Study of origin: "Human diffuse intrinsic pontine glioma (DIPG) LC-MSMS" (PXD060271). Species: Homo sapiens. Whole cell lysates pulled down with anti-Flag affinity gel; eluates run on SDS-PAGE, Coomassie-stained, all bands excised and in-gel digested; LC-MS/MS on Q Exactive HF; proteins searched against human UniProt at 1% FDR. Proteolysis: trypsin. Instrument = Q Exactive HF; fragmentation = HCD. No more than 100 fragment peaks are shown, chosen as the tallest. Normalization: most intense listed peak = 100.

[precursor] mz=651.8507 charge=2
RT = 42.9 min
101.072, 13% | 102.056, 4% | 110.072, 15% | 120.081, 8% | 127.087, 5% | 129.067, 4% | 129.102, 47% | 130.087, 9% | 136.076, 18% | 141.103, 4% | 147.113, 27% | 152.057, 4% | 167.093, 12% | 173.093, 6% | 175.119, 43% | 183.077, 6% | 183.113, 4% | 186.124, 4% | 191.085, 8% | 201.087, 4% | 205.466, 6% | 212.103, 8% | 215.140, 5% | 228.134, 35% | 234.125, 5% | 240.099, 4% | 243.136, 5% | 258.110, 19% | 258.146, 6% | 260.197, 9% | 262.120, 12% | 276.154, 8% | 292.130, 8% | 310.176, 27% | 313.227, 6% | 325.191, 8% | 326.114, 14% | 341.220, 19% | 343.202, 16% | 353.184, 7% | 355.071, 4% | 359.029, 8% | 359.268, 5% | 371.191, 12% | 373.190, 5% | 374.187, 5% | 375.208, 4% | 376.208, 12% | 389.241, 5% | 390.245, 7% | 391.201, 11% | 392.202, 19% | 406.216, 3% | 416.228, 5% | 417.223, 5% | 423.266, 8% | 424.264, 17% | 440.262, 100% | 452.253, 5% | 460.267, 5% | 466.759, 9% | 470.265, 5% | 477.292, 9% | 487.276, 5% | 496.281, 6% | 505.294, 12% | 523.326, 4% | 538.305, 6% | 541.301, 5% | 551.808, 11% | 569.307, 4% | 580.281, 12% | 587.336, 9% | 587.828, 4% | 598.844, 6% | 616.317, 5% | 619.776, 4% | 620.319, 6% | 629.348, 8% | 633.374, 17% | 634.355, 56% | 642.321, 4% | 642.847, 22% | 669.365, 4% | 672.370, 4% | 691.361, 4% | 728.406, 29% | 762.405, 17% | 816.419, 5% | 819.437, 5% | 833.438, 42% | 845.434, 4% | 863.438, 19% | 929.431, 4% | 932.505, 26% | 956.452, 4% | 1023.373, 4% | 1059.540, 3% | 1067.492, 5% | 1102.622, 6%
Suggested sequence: EAGLVAQH(+57.02)PPAR
Chance of being right: 0.90
Precursor mass error: +2.2 ppm; Intensity explained: 41%; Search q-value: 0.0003; Protein match: Protein cholesin (CHLSN, Q9BRJ6); Protein's organism: Homo sapiens
Peak annotations: 175.119 y1; 343.202 y3; 440.262 y4; 762.405 y6; 833.438 y7; 417.223 y7(2+); 932.505 y8; 466.759 y8(2+); 1102.622 y10; 551.808 y10(2+); 587.336 y11(2+); 201.087 b2; 258.110 b3; 371.191 b4; 470.265 b5; 541.301 b6; 669.365 b7; 863.438 b8; 373.190 y6-NH3(2+); 816.419 y7-NH3; 183.077 b2-H2O; 240.099 b3-H2O; 353.184 b4-H2O; 452.253 b5-H2O; 845.434 b8-H2O; 102.056 a1; 173.093 a2; 642.847 precursor-H2O(2+); 341.220 int AGLV; 101.072 Q immonium; 110.072 H immonium